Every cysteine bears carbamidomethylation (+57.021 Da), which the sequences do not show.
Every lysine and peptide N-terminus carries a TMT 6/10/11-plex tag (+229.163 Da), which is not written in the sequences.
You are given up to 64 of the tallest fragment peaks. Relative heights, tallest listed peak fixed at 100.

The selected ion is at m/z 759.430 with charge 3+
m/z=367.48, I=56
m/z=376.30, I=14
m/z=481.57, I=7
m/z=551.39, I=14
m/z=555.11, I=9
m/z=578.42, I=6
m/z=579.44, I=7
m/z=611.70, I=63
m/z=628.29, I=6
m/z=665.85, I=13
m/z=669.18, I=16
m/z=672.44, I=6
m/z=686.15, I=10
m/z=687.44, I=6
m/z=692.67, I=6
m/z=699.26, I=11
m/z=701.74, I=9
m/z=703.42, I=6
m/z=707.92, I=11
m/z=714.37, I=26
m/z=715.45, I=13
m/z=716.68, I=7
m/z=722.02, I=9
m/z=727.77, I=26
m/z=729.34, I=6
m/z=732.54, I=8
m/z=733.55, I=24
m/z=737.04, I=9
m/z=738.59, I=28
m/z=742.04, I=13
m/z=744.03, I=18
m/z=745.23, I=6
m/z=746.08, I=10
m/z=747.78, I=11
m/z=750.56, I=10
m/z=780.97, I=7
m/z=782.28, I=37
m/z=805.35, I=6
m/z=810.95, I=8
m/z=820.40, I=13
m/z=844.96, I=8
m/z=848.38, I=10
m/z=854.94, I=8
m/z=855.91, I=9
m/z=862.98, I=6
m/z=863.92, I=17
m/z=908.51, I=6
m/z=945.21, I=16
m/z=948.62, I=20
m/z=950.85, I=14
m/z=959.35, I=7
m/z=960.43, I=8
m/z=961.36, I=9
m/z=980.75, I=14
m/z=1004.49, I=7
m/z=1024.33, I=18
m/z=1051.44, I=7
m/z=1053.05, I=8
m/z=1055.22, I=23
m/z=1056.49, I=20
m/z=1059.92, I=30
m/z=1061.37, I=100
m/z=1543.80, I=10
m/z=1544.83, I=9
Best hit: SAYYPEDLFIDKK
Posterior probability: 0.99
Other candidates: none in contention
Molecular formula: C99[13C]12H169N18[15N]3O29
Explained intensity: 38%
Backbone bonds with an ion: 10 of 12
Protein: Glypican-3 (GPC3, P51654)
Observed mass: 2275.268 Da
What each peak is: 367.48: y2(2+), 376.30: y1, 481.57: y4(2+), 551.39: b3, 555.11: y5(2+), 611.70: y6(2+), 669.18: y7(2+), 714.37: b4, 715.45: b4 M+1, 733.55: y2, 782.28: y9(2+), 863.92: y10(2+), 945.21: y11(2+), 950.85: b12(2+), 980.75: y12(2+), 1543.80: b11, 1544.83: b11 M+1

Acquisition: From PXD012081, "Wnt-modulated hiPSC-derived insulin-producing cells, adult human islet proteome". Sample source (organism): Homo sapiens. Recorded for this sample: run type: fraction series; material: hiPSC-derived pancreatic endocrine cells and adult pancreatic islets (mixed in TMT pool); extract: basic pH reversed-phase peptide fraction. Digestion: trypsin. Spectra were acquired by CID fragmentation; the instrument was Orbitrap Fusion. MS2 resolution: low (0.5 m/z tolerance).